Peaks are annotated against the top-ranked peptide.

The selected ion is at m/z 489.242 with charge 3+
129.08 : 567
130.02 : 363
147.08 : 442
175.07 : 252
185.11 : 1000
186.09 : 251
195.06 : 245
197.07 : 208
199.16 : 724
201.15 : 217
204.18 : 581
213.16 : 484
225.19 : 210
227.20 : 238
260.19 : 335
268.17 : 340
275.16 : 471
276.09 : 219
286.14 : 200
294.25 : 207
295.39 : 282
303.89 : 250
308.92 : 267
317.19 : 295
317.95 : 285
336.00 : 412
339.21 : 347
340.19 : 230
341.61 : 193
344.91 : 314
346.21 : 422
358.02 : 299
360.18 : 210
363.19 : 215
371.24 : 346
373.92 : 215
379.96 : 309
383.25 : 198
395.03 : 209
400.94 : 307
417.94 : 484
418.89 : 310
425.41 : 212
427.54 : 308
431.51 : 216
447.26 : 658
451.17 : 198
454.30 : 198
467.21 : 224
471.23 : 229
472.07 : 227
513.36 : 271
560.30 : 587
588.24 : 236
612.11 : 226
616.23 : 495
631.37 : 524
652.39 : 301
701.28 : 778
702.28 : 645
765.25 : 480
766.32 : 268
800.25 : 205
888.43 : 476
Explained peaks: 129.08 y1-H2O, 147.08 y1, 204.18 y2, 260.19 b2, 275.16 y3, 346.21 y4, 360.18 a3, 425.41 y9^2, 447.26 y5, 560.30 y6, 631.37 y7
Rank 1: QMKNDM[Oxidation]AALTAAGK
Probability correct: 50%
Not ruled out: QM[Oxidation]KNDMAALTAAGK - 50%
These differ only in where the modification sits.
Protein: ATP synthase F(1) complex subunit gamma, mitochondrial (Atp5f1c, P35435)
Protein's organism: Rattus norvegicus
Neutral mass: 1464.704 Da

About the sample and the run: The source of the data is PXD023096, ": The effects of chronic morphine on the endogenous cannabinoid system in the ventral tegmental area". Source organism: Rattus norvegicus. Analysis was carried out on Orbitrap Fusion Lumos. Fragments were measured at unit resolution, so match them within 0.5 m/z.